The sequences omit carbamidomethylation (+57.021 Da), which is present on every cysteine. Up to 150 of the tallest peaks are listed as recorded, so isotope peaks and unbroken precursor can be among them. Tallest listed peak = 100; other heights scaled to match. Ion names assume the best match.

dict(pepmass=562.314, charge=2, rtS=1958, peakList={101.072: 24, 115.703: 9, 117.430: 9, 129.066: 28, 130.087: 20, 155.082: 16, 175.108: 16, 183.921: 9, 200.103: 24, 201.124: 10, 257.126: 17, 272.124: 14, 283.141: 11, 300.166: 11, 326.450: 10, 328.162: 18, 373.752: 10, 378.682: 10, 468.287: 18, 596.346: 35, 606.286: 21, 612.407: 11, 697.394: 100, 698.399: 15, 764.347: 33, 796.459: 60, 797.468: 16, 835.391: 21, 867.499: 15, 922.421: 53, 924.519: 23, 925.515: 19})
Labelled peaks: 101.072: a2, 129.066: b2, 200.103: b3, 201.124: int VT, 257.126: b4, 300.166: a5, 328.162: b5, 468.287: y4, 596.346: y5, 697.394: y6, 698.399: y6 iso1, 796.459: y7, 797.468: y7 iso1, 867.499: y8, 924.519: y9, 925.515: y9 iso1
Candidate: GAAGAVTQSLSR(+6) - 99%
Modified residues: a heavy SILAC label on R12; Bond coverage: 7 of 11; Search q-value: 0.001; Protein: Transcription initiation factor TFIID subunit 4 (TAF4, O00268); Residues: 403-414; Order not shown by the fragments: G1-A2, S9-R12

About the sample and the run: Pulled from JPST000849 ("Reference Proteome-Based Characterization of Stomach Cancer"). Sampled organism(s): Homo sapiens. Recorded for this sample: strain: SNU-5; material: cells; health: stomach cancer; fraction: fraction 7. Enzyme: trypsin. MS instrument: Q Exactive | fragmentation: HCD.